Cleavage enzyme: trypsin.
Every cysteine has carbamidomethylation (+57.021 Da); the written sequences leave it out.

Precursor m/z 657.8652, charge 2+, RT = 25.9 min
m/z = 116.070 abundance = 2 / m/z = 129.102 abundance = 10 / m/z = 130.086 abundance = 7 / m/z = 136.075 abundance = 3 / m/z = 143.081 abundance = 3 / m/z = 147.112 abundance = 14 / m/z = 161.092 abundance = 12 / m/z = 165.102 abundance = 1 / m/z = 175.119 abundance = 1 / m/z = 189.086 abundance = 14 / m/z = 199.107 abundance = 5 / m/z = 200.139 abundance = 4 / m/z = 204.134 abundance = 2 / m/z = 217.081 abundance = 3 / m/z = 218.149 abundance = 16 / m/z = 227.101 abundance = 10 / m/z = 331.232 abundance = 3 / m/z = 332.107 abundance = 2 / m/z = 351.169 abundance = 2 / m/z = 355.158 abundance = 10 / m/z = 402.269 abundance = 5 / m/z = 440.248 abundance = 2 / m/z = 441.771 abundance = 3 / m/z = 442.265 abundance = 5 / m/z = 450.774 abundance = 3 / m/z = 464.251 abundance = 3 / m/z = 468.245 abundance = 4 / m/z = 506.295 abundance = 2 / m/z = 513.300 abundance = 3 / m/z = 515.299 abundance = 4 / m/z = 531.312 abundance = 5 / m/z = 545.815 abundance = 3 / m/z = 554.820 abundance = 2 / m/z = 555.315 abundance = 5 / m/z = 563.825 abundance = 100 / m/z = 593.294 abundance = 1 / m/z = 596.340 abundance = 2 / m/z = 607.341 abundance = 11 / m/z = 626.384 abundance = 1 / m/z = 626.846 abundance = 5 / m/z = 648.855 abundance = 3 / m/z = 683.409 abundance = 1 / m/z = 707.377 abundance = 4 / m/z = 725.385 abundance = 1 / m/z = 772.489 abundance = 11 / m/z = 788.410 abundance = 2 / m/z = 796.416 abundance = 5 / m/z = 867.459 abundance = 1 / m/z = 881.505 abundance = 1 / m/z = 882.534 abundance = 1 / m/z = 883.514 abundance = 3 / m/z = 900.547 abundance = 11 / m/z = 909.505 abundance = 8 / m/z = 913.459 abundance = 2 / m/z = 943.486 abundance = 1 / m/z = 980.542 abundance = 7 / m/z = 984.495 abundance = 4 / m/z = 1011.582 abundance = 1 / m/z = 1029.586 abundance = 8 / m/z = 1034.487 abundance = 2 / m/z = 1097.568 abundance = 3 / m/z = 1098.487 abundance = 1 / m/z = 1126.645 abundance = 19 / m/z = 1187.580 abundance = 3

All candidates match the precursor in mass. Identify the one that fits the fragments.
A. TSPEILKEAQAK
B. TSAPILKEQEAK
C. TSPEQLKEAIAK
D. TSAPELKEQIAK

It's C: TSPEQLKEAIAK. Tally of matched b and y ions: 11 for A, 7 for B, 16 for C and 9 for D.

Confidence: 99%
Ions assigned: 563.825 [y10^2], 1126.645 [y10], 218.149 [y2], 189.086 [b2], 147.112 [y1], 161.092 [a2], 900.547 [y8], 607.341 [y11^2], 772.489 [y7], 129.102 [y1-H2O], 355.158 [internal-PEQ], 227.101 [internal-PE], 1029.586 [y9], 130.086 [y1-NH3], 402.269 [y4], 199.107 [internal-PE-CO], 442.265 [y8-NH3^2], 531.312 [y5], 555.315 [y10-NH3^2], 468.245 [internal-PEQL], 515.299 [y9^2], 984.495 [b9], 200.139 [y2-H2O], 883.514 [y8-NH3], 450.774 [y8^2], 648.855 [precursor-H2O^2], 331.232 [y3], 441.771 [y8-H2O^2], 513.300 [y5-H2O], 554.820 [y10-H2O^2], 913.459 [b8], 506.295 [y9-H2O^2], 596.340 [internal-PEQLK], 1011.582 [y9-H2O], 882.534 [y8-H2O]
Likely co-fragmented peptide: SEDEM(+15.99)LELM(+15.99)GK, charge 2, m/z 657.28; its peaks: 204.134 [y2], 217.081 [b2], 332.107 [b3], 351.169 [y3], 464.251 [y4], 593.294 [y5]